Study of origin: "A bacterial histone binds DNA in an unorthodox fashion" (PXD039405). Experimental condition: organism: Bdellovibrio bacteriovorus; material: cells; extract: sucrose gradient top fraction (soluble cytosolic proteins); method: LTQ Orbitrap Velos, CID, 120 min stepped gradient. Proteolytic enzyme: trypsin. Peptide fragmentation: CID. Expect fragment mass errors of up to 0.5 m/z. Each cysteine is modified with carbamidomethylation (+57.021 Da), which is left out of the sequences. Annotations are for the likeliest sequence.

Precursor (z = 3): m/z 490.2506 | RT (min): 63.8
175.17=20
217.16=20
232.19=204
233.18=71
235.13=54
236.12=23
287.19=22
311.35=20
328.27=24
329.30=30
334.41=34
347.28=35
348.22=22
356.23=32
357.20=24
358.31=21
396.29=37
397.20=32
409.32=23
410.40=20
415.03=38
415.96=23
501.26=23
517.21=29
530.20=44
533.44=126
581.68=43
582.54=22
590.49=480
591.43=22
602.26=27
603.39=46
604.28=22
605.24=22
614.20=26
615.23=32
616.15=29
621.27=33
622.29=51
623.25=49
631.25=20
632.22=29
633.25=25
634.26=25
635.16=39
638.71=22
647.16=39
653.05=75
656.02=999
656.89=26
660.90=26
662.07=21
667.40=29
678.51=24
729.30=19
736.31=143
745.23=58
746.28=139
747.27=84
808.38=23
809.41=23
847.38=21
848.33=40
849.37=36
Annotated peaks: y11^2+ 656.02 | y10^2+ 590.49 | y9^2+ 533.44 | y5 667.40
Possible peptides: {"GTMNDVALHHFVK": "90%"}
Modified residues: none
Monoisotopic mass: 1467.7293 Da
Precursor error: +0.5 ppm
Intensity explained: 41%
Backbone bonds with an ion: 4 of 12
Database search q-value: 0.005
Residues the ladder does not order: G1-T2, D5-L8, H9-K13